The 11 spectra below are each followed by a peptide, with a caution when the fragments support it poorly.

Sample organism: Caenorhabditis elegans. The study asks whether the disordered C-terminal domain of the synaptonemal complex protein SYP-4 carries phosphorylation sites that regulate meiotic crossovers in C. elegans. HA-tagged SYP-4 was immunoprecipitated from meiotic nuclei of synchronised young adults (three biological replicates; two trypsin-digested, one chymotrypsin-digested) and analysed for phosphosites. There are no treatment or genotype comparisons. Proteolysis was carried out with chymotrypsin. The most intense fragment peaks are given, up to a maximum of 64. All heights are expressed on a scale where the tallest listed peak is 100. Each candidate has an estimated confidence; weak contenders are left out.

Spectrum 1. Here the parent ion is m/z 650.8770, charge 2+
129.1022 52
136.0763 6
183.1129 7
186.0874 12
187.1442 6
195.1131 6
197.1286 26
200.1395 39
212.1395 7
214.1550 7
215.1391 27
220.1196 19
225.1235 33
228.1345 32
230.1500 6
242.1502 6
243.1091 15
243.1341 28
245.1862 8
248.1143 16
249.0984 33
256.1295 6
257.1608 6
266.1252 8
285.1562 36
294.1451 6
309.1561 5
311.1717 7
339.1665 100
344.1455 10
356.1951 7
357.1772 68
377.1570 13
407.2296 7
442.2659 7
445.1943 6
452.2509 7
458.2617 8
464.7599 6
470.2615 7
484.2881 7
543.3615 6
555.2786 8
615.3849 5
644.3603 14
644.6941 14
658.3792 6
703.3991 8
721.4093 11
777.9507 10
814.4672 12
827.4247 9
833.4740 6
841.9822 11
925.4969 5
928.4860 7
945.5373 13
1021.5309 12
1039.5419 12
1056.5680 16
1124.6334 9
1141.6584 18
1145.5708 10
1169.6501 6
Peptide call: KTIDDLKNQIL
Confidence in the match: probable
Monoisotopic mass: 1299.7398 Da
Error: -0.3 ppm
Neutral mass: 1299.739 Da
Fragment ions: 212.14 b(2)-18, 230.15 b(2), 245.19 y(2), 458.26 b(4), 464.76 b(8)^2, 470.26 y(4)-17, 555.28 b(5)-18, 615.38 y(5), 814.47 b(7), 1039.54 b(9)-17, 1056.57 b(9), 1141.66 a(10), 1169.65 b(10)

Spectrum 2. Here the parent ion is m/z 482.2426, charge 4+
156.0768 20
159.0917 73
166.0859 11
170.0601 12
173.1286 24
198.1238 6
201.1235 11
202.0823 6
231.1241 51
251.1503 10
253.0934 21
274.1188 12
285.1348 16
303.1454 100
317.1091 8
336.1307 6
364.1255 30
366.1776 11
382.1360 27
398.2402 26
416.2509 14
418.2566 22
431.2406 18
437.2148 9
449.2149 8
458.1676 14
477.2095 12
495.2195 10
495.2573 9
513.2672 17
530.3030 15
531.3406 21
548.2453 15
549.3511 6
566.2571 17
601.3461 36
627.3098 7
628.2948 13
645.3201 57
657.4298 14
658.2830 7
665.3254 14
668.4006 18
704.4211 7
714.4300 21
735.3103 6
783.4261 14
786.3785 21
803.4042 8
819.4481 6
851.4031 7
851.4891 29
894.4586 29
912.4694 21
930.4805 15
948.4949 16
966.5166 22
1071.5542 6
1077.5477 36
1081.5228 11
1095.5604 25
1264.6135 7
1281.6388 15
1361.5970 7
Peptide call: KSLSNDWEDHLAVKHF
Confidence in the match: secure
Monoisotopic mass: 1924.9432 Da
Error: -1.0 ppm
Neutral mass: 1924.941 Da
Fragment ions: 159.09 imm. W, 166.09 y(1), 173.13 int SL-28, 198.12 b(2)-18, 201.12 int SL, 202.08 int SN, 251.15 int HL, 253.09 int DH, 285.13 y(2)-18, 303.15 y(2), 317.11 int SND, 364.13 int EDH-18, 366.18 int DHL, 382.14 int EDH, 398.24 b(4)-18, 416.25 b(4), 431.24 y(3), 437.21 int DHLA, 495.22 int EDHL, 513.27 b(5)-17, 601.35 y(5), 627.31 b(6)-18, 628.29 b(6)-17, 645.32 b(6), 714.43 y(6), 803.40 b(14)-18^2, 851.49 y(7), 966.52 y(8), 1077.55 y(9)-18, 1095.56 y(9), 1264.61 y(10)-17, 1281.64 y(10)

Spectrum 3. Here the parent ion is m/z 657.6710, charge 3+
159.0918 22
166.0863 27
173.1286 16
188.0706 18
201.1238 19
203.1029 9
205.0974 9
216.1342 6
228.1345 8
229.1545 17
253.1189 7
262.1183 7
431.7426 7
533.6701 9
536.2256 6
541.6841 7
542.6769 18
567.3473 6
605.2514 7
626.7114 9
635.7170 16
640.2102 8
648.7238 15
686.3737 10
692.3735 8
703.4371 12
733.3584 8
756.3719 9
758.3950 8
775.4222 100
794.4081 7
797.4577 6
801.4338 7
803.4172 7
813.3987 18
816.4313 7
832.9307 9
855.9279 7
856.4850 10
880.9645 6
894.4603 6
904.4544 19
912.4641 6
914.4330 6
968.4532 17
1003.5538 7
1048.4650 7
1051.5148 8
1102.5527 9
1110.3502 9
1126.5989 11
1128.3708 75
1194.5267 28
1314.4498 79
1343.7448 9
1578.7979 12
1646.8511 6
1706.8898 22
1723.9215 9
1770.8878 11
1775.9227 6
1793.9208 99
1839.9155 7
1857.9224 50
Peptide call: ISKIREEFPDRIM(ox)SSF
Confidence in the match: secure
Monoisotopic mass: 1969.9931 Da
Error: -1.0 ppm
Neutral mass: 1969.991 Da
Fragment ions: 166.09 y(1), 173.13 a(2), 201.12 b(2), 253.12 y(2), 686.37 b(11)^2, 692.37 y(6)-64, 756.37 y(6), 816.43 b(13)^2, 856.49 b(7), 894.46 b(15)-18^2, 904.45 y(8)-64, 968.45 y(8), 1003.55 b(8), 1578.80 y(13)-64, 1706.89 y(14)-64, 1770.89 y(14), 1793.92 y(15)-64, 1839.92 y(15)-18, 1857.92 y(15)

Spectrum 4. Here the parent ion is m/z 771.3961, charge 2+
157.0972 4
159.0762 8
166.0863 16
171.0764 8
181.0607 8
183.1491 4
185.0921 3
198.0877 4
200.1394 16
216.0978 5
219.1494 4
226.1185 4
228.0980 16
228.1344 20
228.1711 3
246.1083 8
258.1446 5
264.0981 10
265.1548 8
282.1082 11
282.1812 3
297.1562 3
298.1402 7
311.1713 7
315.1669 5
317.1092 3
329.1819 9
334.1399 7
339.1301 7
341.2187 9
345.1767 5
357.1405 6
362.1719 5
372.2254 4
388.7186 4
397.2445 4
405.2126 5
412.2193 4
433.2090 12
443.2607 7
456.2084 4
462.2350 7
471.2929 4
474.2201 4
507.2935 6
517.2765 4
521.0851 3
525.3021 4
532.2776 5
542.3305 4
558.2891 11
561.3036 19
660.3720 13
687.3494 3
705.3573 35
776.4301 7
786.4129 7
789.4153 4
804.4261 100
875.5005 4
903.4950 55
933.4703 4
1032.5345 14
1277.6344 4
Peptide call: GSVKADFVVESTGVF
Confidence in the match: secure
Monoisotopic mass: 1540.7773 Da
Error: +0.2 ppm
Neutral mass: 1540.778 Da
Fragment ions: 157.10 int GV, 159.08 int TG, 166.09 y(1), 200.14 int KA, 226.12 b(3)-18, 228.10 int STG-18, 228.17 int VK, 246.11 int STG, 258.14 int TGV, 265.15 y(2), 315.17 int KAD, 334.14 int ADF, 345.18 int STGV, 362.17 int DFV, 372.23 b(4), 405.21 y(4)-18, 433.21 int ADFV, 443.26 b(5), 462.24 int KADF, 558.29 b(6), 687.35 b(7)-18, 705.36 b(7), 776.43 a(8), 786.41 b(8)-18, 804.43 b(8), 875.50 a(9), 903.50 b(9), 1032.53 b(10), 1277.63 b(13)

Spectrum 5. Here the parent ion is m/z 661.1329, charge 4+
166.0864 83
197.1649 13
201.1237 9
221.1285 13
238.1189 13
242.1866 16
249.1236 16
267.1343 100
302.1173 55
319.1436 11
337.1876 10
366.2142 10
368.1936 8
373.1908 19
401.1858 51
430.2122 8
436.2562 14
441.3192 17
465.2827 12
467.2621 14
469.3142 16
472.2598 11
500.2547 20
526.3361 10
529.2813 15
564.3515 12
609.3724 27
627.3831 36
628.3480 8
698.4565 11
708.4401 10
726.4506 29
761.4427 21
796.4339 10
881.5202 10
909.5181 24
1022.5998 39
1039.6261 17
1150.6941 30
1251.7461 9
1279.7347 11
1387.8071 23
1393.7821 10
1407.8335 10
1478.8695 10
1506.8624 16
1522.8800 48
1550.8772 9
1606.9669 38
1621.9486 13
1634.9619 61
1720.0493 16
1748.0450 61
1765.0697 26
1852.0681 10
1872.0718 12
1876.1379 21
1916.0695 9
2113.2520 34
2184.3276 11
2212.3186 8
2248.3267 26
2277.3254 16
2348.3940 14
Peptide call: KIGGIGTVPVGRVETGIIKPGM(ox)VVTF
Confidence in the match: probable
Monoisotopic mass: 2640.5037 Da
Error: -0.4 ppm
Neutral mass: 2640.502 Da
Fragment ions: 166.09 y(1), 242.19 b(2), 249.12 y(2)-18, 267.13 y(2), 302.12 int PGM(ox), 401.19 int PGM(ox)V, 430.21 int KPGM(ox), 441.32 a(5), 469.31 b(5), 500.25 int PGM(ox)VV, 526.34 b(6), 609.37 b(7)-18, 627.38 b(7), 698.46 a(8), 708.44 b(8)-18, 726.45 b(8), 761.44 b(16)^2, 1606.97 a(17), 1634.96 b(17), 1720.05 a(18), 1748.05 b(18), 1852.07 y(18)-64, 1876.14 b(19), 1916.07 y(18), 2113.25 b(22)-64, 2212.32 b(23)-64

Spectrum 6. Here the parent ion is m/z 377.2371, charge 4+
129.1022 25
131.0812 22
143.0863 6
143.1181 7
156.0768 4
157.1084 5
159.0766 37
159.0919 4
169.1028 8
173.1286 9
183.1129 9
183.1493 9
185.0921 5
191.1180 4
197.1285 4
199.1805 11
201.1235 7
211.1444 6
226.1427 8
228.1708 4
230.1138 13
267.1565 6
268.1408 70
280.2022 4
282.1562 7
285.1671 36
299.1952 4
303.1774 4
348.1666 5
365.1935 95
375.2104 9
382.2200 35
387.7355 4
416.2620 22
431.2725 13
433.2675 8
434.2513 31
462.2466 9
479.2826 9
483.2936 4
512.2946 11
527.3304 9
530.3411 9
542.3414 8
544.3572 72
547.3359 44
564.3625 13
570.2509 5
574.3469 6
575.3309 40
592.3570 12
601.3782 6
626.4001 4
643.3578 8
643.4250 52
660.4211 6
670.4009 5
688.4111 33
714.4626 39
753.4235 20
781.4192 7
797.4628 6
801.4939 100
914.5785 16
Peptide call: QRPPLISAVKRQL
Confidence in the match: secure
Monoisotopic mass: 1504.9202 Da
Error: -0.6 ppm
Neutral mass: 1504.919 Da
Fragment ions: 131.08 int SA-28, 143.09 b(2)^2, 159.08 int SA, 173.13 int IS-28, 183.11 int IS-18, 183.15 int PL-28, 201.12 int IS, 211.14 int PL, 228.17 int VK, 267.16 b(2)-18, 268.14 b(2)-17, 285.17 b(2), 365.19 b(3)-17, 382.22 b(3), 387.74 b(7)-18^2, 416.26 y(3), 462.25 b(4)-17, 527.33 y(4)-17, 544.36 y(4), 564.36 a(5), 574.35 b(5)-18, 575.33 b(5)-17, 592.36 b(5), 626.40 y(5)-17, 643.43 y(5), 688.41 b(6)-17, 714.46 y(6), 801.49 y(7), 914.58 y(8)

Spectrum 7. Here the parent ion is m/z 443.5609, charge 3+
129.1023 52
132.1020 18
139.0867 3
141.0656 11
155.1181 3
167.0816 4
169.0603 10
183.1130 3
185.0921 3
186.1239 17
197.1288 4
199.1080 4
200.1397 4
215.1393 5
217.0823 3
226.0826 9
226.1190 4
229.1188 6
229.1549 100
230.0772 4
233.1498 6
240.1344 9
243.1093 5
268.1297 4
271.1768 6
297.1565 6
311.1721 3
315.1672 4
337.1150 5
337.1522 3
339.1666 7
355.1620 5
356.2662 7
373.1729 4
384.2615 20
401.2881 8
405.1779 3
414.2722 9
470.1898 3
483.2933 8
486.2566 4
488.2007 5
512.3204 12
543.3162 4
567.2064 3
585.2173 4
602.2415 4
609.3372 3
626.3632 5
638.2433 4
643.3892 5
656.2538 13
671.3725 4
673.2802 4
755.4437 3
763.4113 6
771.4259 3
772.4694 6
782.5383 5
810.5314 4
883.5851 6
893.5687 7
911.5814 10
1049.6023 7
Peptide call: ANDEKDLEGKPL
Confidence in the match: secure
Monoisotopic mass: 1327.6620 Da
Error: -0.8 ppm
Neutral mass: 1327.661 Da
Fragment ions: 132.10 y(1), 169.06 b(2)-17, 229.15 y(2), 297.16 int EGK-18, 315.17 int EGK, 355.16 int DEK-18, 373.17 int DEK, 414.27 y(4), 486.26 int EKDL, 488.20 int DEKD, 543.32 y(5), 656.25 b(6)-17, 673.28 b(6), 771.43 y(7)

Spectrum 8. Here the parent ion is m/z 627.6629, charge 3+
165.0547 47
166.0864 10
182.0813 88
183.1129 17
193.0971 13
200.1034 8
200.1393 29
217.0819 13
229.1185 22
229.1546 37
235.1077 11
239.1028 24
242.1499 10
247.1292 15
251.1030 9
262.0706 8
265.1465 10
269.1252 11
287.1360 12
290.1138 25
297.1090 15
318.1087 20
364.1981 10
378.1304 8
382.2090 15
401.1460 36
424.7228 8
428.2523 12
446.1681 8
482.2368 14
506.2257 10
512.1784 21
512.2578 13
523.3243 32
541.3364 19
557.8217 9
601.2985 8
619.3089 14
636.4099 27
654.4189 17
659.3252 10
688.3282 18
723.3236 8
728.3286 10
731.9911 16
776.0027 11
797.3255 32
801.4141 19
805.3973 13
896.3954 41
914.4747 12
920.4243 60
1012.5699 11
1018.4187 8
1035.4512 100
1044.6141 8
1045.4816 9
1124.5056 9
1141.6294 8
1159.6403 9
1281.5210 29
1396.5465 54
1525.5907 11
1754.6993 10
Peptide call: EVAKIIKDDFLQQNGY
Confidence in the match: secure
Monoisotopic mass: 1879.9680 Da
Error: -0.6 ppm
Neutral mass: 1879.967 Da
Fragment ions: 182.08 y(1), 229.12 b(2), 239.10 y(2), 378.13 int DDF, 428.25 b(4), 506.23 int KDDF, 523.32 b(5)-18, 541.34 b(5), 636.41 b(6)-18, 654.42 b(6), 1012.57 b(9), 1141.63 b(10)-18, 1159.64 b(10)

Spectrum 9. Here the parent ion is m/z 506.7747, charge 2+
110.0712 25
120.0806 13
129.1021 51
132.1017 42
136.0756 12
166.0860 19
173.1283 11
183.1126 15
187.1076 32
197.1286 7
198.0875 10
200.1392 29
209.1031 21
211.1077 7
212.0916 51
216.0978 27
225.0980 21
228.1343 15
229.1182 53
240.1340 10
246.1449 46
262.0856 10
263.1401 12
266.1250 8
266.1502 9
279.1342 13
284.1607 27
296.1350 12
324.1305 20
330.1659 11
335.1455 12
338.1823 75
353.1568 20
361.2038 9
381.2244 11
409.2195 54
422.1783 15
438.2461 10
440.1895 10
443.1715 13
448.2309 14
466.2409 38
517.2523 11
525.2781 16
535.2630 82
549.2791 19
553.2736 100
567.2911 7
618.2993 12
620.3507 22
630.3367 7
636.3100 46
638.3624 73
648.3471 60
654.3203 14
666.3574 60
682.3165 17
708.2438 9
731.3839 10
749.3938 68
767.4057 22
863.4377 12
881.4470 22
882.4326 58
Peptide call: ISHAGSLTNL
Confidence in the match: secure
Monoisotopic mass: 1011.5349 Da
Error: -0.1 ppm
Neutral mass: 1011.535 Da
Fragment ions: 110.07 imm. H, 132.10 y(1), 173.13 a(2), 183.11 b(2)-18, 198.09 int TN-18, 209.10 int HA, 216.10 int TN, 225.10 int SH, 228.13 y(2)-18, 229.12 y(2)-17, 246.14 y(2), 266.13 int HAG, 296.14 int SHA, 330.17 y(3)-17, 338.18 b(3), 353.16 int SHAG, 381.22 a(4), 409.22 b(4), 438.25 a(5), 448.23 b(5)-18, 466.24 b(5), 525.28 a(6), 535.26 b(6)-18, 553.27 b(6), 638.36 a(7), 648.35 b(7)-18, 666.36 b(7), 749.39 b(8)-18, 767.41 b(8), 863.44 b(9)-18, 881.45 b(9), 882.43 y(9)-17

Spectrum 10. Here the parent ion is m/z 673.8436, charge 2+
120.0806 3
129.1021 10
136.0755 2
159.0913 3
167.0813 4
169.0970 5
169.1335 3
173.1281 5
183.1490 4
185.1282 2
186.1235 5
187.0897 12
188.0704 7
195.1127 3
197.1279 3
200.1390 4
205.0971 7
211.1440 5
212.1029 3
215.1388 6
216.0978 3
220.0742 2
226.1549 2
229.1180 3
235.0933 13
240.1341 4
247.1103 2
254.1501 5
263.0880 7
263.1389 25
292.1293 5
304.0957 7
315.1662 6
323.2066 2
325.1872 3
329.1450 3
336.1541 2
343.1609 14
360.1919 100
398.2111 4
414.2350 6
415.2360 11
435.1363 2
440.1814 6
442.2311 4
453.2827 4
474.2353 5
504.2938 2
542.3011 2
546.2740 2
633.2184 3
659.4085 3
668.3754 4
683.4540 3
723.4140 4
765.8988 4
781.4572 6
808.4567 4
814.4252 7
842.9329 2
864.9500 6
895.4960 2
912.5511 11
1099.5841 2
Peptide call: MMGDPGVAKSQLL
Confidence in the match: outside chance
Neutral mass: 1345.673 Da
Fragment ions: 235.09 a(2), 263.09 b(2), 435.14 b(4), 659.41 y(6), 912.55 y(9)

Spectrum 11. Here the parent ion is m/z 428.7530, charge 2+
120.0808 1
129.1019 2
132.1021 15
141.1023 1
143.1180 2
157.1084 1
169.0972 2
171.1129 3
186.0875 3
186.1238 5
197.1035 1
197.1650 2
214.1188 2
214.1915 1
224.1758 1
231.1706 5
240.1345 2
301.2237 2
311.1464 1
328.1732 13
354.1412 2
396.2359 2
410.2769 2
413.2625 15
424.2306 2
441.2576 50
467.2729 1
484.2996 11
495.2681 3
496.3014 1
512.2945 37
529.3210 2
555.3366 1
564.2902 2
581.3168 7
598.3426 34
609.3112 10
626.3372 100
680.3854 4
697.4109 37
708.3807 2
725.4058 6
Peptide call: RGNLANVI
Confidence in the match: favoured
Runners-up: RGNLANVL, outside chance
Neutral mass: 855.491 Da
Fragment ions for the first candidate: 132.10 y(1), 186.09 int AN, 186.12 int NV-28, 197.10 b(2)-17, 214.12 int NV, 231.17 y(2), 311.15 b(3)-17, 328.17 b(3), 413.26 a(4), 424.23 b(4)-17, 441.26 b(4), 484.30 a(5), 495.27 b(5)-17, 512.29 b(5), 598.34 a(6), 609.31 b(6)-17, 626.34 b(6), 697.41 a(7), 708.38 b(7)-17, 725.41 b(7)